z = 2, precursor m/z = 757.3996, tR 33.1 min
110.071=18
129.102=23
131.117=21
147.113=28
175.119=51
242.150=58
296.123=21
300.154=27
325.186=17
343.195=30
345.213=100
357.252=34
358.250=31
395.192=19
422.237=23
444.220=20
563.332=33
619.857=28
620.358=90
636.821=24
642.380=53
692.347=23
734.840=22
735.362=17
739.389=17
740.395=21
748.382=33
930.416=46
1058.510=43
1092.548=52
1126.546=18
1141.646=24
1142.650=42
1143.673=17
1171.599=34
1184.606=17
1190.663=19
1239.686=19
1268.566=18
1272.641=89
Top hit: LQTLKEELDFQK + a sodium ion in place of a proton (+21.982 Da) (site open)
Confidence: 0.90
Neutral mass: 1512.785 Da
Annotated peaks:
129.102,y1-H2O
147.113,y1
242.150,b2
325.186,b3-H2O
343.195,b3
422.237,y3
636.821,y10^2+
692.347,y11-NH3^2+
748.382,prec-H2O^2+
930.416,y7
1058.510,y8
1092.548,b9
1171.599,y9
1272.641,y10

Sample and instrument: The sample analysed here came from Bos taurus. Recorded for this sample: strain: Holstein; material: rumen epithelium. The proteins had been digested by trypsin. MS/MS on Q Exactive HF, fragmentation by HCD.